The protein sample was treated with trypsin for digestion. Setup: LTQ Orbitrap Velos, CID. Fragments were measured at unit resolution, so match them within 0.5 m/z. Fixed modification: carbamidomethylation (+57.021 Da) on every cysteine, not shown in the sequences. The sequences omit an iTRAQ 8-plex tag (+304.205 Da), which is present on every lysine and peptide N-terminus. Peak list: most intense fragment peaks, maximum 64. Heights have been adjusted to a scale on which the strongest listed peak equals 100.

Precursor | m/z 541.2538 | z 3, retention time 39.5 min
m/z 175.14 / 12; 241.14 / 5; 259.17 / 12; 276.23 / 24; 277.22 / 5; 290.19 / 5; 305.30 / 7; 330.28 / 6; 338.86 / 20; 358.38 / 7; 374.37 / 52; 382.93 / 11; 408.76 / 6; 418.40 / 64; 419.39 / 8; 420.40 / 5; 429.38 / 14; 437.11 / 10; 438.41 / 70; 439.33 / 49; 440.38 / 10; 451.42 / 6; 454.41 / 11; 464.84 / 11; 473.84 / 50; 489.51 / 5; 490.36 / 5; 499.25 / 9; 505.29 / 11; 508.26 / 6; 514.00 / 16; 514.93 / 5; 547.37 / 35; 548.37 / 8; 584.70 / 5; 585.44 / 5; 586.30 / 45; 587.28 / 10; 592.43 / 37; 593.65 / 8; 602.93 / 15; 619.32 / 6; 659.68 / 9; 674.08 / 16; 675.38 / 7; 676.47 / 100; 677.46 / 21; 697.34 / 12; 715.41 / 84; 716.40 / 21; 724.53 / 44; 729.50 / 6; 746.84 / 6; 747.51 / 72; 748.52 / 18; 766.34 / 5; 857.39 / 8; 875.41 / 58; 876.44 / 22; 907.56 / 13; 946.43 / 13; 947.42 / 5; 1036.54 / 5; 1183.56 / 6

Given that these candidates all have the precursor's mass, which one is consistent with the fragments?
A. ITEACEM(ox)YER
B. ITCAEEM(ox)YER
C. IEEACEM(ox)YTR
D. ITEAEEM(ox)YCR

Pick C, IEEACEM(ox)YTR.

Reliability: confident
Identified fragments: 175.14 -> y1, 259.17 -> y2-17, 276.23 -> y2, 338.86 -> b3^2, 358.38 -> y5^2, 374.37 -> b4^2, 418.40 -> b1, 419.39 -> b1 iso1, 429.38 -> y6-18^2, 438.41 -> y6^2, 439.33 -> y3, 440.38 -> y3 iso1, 454.41 -> b5^2, 464.84 -> y7-18^2, 473.84 -> y7^2, 547.37 -> b2, 548.37 -> b2 iso1, 586.30 -> y4, 587.28 -> y4 iso1, 592.43 -> b7^2, 602.93 -> y9^2, 674.08 -> b8^2, 676.47 -> b3, 677.46 -> b3 iso1, 697.34 -> y5-18, 715.41 -> y5, 716.40 -> y5 iso1, 724.53 -> b9^2, 729.50 -> b4-18, 747.51 -> b4, 748.52 -> b4 iso1, 857.39 -> y6-18, 875.41 -> y6, 876.44 -> y6 iso1, 907.56 -> b5, 946.43 -> y7, 947.42 -> y7 iso1, 1036.54 -> b6, 1183.56 -> b7